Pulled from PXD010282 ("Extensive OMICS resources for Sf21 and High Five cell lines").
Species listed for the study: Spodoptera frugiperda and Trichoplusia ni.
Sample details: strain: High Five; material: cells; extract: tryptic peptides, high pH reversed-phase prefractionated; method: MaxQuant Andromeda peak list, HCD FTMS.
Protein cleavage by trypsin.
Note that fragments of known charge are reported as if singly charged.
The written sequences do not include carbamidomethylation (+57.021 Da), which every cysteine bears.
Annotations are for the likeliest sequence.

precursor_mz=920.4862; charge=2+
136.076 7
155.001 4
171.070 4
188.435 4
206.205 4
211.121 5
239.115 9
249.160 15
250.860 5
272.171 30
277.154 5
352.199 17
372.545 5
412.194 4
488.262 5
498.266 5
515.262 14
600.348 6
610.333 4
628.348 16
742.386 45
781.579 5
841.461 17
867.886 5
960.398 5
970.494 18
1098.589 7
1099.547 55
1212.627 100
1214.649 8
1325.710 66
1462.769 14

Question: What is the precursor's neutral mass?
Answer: A neutral mass of 1838.958 Da follows from (m/z − 1.00728) × 2.

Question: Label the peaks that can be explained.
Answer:
272.171 → y2 +PR
498.266 → y4 +PE
742.386 → y6 +PF
841.461 → y7 +V
970.494 → y8 +E
1099.547 → y9 +E
1212.627 → y10 +L
1325.710 → y11 +L
1462.769 → y12 +H
277.154 → b2 +YI
515.262 → b4 +TH
628.348 → b5 +L
1098.589 → b9
610.333 → b5-H2O
249.160 → a2
600.348 → a5
211.121 → internal TH-CO
239.115 → internal TH
352.199 → internal ITH
136.076 → Y immonium

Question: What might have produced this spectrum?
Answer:
1. YITHLLEEVPFPEPR [secure, 99%]

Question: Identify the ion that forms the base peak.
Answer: Identity of m/z 1212.627: y10 - the last 10 residues (LEEVPFPEPR), charge 1+.

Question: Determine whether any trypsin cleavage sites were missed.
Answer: The peptide contains none.

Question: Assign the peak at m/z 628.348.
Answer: The peak at m/z 628.348 is the ion b5, which here means the first 5 residues (YITHL), charge 1+.

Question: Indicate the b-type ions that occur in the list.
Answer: b2, b4, b5 and b9.